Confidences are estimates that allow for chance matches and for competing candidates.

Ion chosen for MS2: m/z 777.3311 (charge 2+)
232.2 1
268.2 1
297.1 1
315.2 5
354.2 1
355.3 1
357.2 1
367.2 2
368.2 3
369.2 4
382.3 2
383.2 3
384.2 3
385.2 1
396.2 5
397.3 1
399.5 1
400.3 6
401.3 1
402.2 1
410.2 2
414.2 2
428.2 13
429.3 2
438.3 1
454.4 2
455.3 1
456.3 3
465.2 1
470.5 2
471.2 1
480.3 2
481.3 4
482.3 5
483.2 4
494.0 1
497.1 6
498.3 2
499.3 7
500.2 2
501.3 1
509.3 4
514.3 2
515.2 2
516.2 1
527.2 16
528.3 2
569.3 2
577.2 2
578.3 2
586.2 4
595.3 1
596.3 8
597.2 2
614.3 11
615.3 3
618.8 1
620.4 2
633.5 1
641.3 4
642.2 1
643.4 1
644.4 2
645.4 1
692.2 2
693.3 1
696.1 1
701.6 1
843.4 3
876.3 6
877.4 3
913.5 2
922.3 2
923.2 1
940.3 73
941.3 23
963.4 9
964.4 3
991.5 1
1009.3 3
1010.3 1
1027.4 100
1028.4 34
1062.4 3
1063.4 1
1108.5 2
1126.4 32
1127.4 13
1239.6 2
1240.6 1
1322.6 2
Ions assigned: 315.2 is b_4+ | 400.3 is a_5+ | 410.2 is b_5-H2O+ | 428.2 is b_5+ | 429.3 is b_5+ isotope | 499.3 is a_6+ | 509.3 is b_6-H2O+ | 514.3 is y_9++ | 527.2 is b_6+ | 528.3 is b_6+ isotope | 596.3 is b_7-H2O+ | 597.2 is b_7-H2O+ isotope | 614.3 is b_7+ | 615.3 is b_7+ isotope | 641.3 is y_5+ | 642.2 is y_5+ isotope | 843.4 is y_7+ | 940.3 is y_8+ | 941.3 is y_8+ isotope | 1009.3 is y_9-H2O+ | 1027.4 is y_9+ | 1028.4 is y_9+ isotope | 1126.4 is y_10+ | 1127.4 is y_10+ isotope
First choice: AGADIVSPSDM[Oxidation]M[Oxidation]DGR
How sure: 0.99
Other contenders: none found
Elemental formula: C60H100N18O26S2
Share of listed intensity explained: 72%
Observed mass: 1552.648 Da
Residues the ladder does not order: A1-D4, S9-D10, M11-R15

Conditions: Sample conditions: organism: Bdellovibrio bacteriovorus; material: cells; extract: sucrose gradient top fraction (soluble cytosolic proteins); method: LTQ Orbitrap Velos, CID, 120 min stepped gradient. Enzymatic digestion was performed using trypsin. Ions fragmented via CID. Expect fragment mass errors of up to 0.5 m/z.